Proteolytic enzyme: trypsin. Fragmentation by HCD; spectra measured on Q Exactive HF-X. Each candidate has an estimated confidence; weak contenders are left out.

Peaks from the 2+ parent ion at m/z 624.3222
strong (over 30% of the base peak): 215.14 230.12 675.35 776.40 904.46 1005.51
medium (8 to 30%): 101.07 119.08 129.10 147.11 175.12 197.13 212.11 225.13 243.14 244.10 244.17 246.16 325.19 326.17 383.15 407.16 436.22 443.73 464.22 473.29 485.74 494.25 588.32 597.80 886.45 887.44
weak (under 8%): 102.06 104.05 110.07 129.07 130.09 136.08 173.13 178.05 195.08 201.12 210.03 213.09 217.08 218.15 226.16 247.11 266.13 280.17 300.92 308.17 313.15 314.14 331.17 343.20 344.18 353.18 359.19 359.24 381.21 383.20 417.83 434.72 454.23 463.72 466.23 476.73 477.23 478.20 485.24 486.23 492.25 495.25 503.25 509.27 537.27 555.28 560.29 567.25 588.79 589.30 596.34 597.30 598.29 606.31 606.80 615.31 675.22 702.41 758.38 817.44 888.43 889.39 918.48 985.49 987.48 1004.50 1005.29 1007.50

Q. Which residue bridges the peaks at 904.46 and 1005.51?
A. The observed gap, 101.05, agrees with the residue mass of threonine (T), 101.05.

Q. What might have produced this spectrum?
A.
1) ELTQTSDNLAR | 0.99

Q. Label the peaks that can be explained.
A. {"y1": 175.12, "y2": 246.16, "y3": 359.24, "y4": 473.29, "y5": 588.32, "y6": 675.35, "y7": 776.40, "y8": 904.46, "y9": 1005.51, "y9(2+)": 503.25, "b2": 243.14, "b3": 344.18, "b8": 889.39, "y8-H2O": 886.45, "y8-NH3": 887.44, "y8-H2O(2+)": 443.73, "y9-H2O(2+)": 494.25, "b2-H2O": 225.13, "b3-H2O": 326.17, "b5-H2O": 555.28, "a1": 102.06, "a2": 215.14, "prec-H2O(2+)": 615.31, "TQ-H2O internal": 212.11, "TQ internal": 230.12, "TQT-H2O internal": 313.15, "LTQ-H2O internal": 325.19, "TQT internal": 331.17, "LTQ internal": 343.20, "imm Q": 101.07}

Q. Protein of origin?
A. Chromosome partition protein Smc (smc, A0AB35FXT8, Leuconostoc gelidum), residues 180 to 190 (shared; other genes: 1).

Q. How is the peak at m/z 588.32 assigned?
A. m/z 588.32, ion y5, the last 5 residues (DNLAR), charge 1+.

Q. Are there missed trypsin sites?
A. Zero missed sites.